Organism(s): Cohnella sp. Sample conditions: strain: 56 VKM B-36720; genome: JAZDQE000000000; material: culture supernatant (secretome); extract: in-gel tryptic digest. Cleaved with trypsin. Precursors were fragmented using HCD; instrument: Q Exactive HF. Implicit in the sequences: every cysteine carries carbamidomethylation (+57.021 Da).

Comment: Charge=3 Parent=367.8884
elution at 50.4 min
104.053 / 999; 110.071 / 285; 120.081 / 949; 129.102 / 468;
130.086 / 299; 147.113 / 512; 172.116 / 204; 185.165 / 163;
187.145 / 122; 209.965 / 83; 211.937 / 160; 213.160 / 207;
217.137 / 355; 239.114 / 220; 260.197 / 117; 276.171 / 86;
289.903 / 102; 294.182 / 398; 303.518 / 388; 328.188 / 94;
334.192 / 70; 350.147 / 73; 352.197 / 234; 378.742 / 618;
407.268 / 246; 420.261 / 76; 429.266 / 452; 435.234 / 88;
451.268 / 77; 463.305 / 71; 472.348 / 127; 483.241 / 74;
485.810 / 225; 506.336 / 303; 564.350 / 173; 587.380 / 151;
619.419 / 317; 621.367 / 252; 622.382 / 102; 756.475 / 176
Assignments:
* 147.113 = y1
* 294.182 = y2
* 407.268 = y3
* 506.336 = y4
* 619.419 = y5
* 756.475 = y6
* 378.742 = y6++
* 429.266 = y7++
* 485.810 = y8++
* 483.241 = b4
* 129.102 = y1-H2O
* 130.086 = y1-NH3
* 276.171 = y2-H2O
* 420.261 = y7-H2O++
* 217.137 = a2
* 185.165 = internal IV-CO
* 213.160 = internal IV
* 239.114 = internal TH
* 352.197 = internal LTH
* 451.268 = internal THIV
* 463.305 = internal HIVL
* 104.053 = imm. M
* 110.071 = imm. H
* 120.081 = imm. F
Proposed sequence: MLTHIVLFK (secure)
Elemental formula: C53H88N12O11S | Precursor mass error: +1.6 ppm | Cleavages seen: 8 of 8 | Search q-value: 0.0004 | Source protein: Dabb family protein (KB449_17525, A0ABT6TLU5) | Location: 1-9 | Neutral mass: 1100.643 Da | Residues the ladder does not order: none